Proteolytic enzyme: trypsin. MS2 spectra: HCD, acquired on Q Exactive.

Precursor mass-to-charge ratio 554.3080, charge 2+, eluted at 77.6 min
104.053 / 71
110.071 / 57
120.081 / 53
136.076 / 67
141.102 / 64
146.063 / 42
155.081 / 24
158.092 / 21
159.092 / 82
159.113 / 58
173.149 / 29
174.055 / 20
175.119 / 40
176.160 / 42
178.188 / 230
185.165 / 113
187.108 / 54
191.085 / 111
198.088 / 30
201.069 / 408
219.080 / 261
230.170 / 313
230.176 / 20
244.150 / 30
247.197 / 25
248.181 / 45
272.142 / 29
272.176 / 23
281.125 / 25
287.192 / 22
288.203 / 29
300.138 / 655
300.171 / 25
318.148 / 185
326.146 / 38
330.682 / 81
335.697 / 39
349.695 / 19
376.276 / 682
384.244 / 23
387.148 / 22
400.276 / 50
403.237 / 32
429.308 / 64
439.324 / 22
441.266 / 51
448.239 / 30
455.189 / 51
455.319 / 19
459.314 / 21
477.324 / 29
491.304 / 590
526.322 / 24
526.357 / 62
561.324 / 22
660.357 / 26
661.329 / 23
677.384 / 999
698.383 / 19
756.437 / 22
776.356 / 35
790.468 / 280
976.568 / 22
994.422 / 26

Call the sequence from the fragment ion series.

The neutral mass is 1106.601 Da for the 2+ precursor at m/z 554.3080.

y-ion series, C-terminus onward, starting at 19.018 (water plus a proton):
y1 376.276: +357.258 = K(+229.16)
y2 491.304: +115.028 = D
y3 677.384: +186.080 = W
y4 790.468: +113.084 = L/I
y6 976.568: +186.100 = a gap that could be S + V
From the last y ion up to MH+: 131.04 = M

b series, read from the N-terminus, beginning at a proton (1.007):
b2 219.080: +218.073 = a gap that could be A + M(+15.99), or M + S
b3 318.148: +99.068 = V

b 219.080 plus y 976.568 differs from the neutral mass plus two protons by 87.03 = S

The assignment is MSVIWDK(tmt), and calculation gives its mass as 1106.600 Da. The ladders do not distinguish L from I.

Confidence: high, 99%
Peak labels: imm. M (104.053); imm. W (159.092); int(SV-CO) (159.113); int(SV) (187.108); a2 (191.085); b2-H2O (201.069); b2 (219.080); cleaved tag (230.170); int(IW-CO) (272.176); b3-H2O (300.138); int(IW) (300.171); b3 (318.148); y1 (376.276); y2 (491.304); y3-NH3 (660.357); y3 (677.384); y4 (790.468); y6 (976.568)